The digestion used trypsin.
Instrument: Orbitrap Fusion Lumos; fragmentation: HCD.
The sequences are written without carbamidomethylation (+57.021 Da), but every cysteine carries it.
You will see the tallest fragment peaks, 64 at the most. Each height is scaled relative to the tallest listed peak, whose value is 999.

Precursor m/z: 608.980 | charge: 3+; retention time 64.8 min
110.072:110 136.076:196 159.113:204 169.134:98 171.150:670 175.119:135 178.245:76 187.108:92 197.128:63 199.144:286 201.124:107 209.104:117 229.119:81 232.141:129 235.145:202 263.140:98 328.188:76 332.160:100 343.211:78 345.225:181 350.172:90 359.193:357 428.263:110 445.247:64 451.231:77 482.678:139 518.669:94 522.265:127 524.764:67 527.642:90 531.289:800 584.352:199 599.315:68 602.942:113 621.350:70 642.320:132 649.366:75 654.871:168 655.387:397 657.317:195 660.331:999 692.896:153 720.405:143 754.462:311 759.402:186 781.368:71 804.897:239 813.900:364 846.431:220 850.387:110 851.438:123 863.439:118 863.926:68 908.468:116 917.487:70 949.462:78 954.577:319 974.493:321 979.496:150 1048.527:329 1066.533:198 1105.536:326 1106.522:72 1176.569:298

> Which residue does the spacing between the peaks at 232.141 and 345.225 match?
Observed difference: 113.084. Matching residue: leucine or isoleucine (L/I). Residue mass: 113.084.

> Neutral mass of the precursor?
It comes to 1823.918 Da, via (m/z − 1.00728) × 3.

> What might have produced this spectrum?
VVEIAHAMGASVEGELGR (prob. 0.99)

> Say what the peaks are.
110.07 → immonium H
159.11 → int(SV-CO)
171.15 → a2+
175.12 → y1+
187.11 → int(SV)
199.14 → b2+
201.12 → int(VE-CO)
209.10 → int(AH)
229.12 → int(VE)
232.14 → y2+
328.19 → b3+
345.23 → y3+
451.23 → int(EIAH)
524.76 → b11-H2O++
531.29 → y5+
642.32 → y6-H2O+
649.37 → b6+
657.32 → y13++
660.33 → y6+
720.41 → b7+
759.40 → y7+
804.90 → y16-H2O++
813.90 → y16++
846.43 → y8+
851.44 → b8+
863.44 → y17++
908.47 → b9+
974.49 → y10+
979.50 → b10+
1048.53 → b11-H2O+
1066.53 → b11+
1105.54 → y11+
1176.57 → y12+
Probable co-eluting peptide: YVSIVAGVPGVR [z=2] - b2+ 263.14, b3+ 350.17, y4+ 428.26, y6+ 584.35, y7+ 655.39, y8+ 754.46, y10+ 954.58